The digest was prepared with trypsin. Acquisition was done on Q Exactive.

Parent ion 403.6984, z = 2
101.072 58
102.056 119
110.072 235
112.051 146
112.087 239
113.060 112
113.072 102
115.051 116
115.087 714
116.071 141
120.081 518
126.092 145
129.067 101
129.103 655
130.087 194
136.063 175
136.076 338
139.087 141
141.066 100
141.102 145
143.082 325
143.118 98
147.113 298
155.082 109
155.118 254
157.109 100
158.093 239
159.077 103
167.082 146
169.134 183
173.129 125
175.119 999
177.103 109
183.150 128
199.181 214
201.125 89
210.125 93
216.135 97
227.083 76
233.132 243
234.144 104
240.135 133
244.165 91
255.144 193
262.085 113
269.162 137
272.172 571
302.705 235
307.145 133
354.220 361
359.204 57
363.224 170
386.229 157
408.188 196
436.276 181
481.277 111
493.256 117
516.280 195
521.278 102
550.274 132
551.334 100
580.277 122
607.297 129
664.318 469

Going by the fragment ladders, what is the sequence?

With a charge of 2+, the precursor at m/z 403.6984 amounts to 805.382 Da as a neutral molecule.

Reading the y ions from the C-terminus, with water plus a proton (19.018) as the start:
y1 175.119: +156.101 = R
y 493.256: +318.137 = a gap that this step does not resolve
y 550.274: +57.018 = G
y 607.297: +57.023 = G
y 664.318: +57.021 = G
Step from the final y ion to the whole peptide (MH+): 142.07 = tentatively A + A

Result: <gap 142.07>GGG<gap 318.137>R, incomplete where a mass is shown.

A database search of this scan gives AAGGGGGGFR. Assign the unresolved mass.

142.07 = AA (calculated 142.074)
318.137 = GGGF (calculated 318.133)
Whole peptide: calculated 805.383 Da, measured 805.382.

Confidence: 0.99
Ion assignments: y1 175.119; a2 115.087; F immonium 120.081; y8 664.318; b2 143.082; R-17 immonium 112.087; y1-17 158.093; y6 550.274; y7 607.297; y5 493.256; y1-18 157.109